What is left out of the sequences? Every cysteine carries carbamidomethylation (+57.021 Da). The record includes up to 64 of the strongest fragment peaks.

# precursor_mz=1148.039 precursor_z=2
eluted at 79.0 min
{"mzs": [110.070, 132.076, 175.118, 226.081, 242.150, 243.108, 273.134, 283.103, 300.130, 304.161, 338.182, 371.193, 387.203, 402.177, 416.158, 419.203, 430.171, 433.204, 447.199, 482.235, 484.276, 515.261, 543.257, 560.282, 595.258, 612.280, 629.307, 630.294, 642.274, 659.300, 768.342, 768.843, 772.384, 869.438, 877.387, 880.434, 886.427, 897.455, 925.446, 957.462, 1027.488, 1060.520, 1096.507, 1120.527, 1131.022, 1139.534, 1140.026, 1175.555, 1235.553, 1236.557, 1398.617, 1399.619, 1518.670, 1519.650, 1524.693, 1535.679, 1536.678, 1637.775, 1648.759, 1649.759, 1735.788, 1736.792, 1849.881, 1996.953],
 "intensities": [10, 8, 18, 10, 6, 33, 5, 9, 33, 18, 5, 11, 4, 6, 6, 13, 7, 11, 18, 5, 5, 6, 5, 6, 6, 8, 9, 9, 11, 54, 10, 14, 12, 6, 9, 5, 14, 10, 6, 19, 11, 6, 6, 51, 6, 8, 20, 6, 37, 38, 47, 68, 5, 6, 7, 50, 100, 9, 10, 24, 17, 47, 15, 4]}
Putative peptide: NQGFLSIHYDYANLPEEER - high, 99%
Mods: none
Calculated mass: 2294.0604 Da
Share of listed intensity explained: 66%
Observed mass: 2294.063 Da
Residues the ladder does not order: N1-Q2, P15-E16
Marked peaks:
mz,ion
175.118,y1
304.161,y2
433.204,y3
659.300,y5
772.384,y6
886.427,y7
957.462,y8
1120.527,y9
1235.553,y10
1398.617,y11
1535.679,y12
768.342,y12++
1648.759,y13
1735.788,y14
243.108,b2
300.130,b3
447.199,b4
560.282,b5
897.455,b8
1060.520,b9
1175.555,b10
642.274,y5-NH3
226.081,b2-NH3
283.103,b3-NH3
430.171,b4-NH3
543.257,b5-NH3
629.307,b6-H2O
630.294,b6-NH3
880.434,b8-NH3
419.203,a4
338.182,internal-SIH
416.158,internal-HYD
110.070,imm. H
768.843,y12++ isotope
1236.557,y10 isotope
1399.619,y11 isotope

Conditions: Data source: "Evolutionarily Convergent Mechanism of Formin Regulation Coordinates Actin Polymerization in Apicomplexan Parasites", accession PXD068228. Sample origin: Toxoplasma gondii ME49. Peptides were generated by digestion with trypsin. The data come from Orbitrap Eclipse.